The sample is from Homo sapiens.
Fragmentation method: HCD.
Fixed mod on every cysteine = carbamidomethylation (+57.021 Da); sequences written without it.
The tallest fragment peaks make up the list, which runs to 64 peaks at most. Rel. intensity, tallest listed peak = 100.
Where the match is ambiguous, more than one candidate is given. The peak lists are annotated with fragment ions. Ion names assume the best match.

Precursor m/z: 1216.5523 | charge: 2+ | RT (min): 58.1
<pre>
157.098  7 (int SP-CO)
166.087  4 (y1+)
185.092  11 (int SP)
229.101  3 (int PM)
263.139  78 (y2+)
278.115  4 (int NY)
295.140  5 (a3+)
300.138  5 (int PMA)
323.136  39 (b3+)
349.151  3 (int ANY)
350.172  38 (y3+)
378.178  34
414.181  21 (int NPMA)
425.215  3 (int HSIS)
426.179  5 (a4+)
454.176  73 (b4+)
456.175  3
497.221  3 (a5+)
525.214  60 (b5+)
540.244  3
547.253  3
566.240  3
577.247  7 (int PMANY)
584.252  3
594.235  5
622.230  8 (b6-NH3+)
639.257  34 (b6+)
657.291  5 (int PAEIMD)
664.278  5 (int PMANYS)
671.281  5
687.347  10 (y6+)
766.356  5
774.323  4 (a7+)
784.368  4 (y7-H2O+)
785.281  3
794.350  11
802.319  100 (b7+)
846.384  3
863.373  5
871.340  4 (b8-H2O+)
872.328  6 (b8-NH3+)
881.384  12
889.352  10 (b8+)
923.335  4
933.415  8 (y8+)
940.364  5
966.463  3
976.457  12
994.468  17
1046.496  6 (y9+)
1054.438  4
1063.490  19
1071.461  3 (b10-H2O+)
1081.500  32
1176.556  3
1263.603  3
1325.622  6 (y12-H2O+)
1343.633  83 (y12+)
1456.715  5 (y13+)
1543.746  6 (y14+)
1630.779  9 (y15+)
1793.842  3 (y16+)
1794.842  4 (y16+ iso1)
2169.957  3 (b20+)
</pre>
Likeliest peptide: [Gln->pyro-Glu]-QNPMANYSSIPAEIMDHSISPF, confident, 99%
Modified residues: cyclisation to pyroglutamate on the N-terminus | Formula: C107H158N26O35S2 | Monoisotopic mass: 2431.0824 Da | Protein: Sulfotransferase 1C4 (SULT1C4, O75897) | Organism: Homo sapiens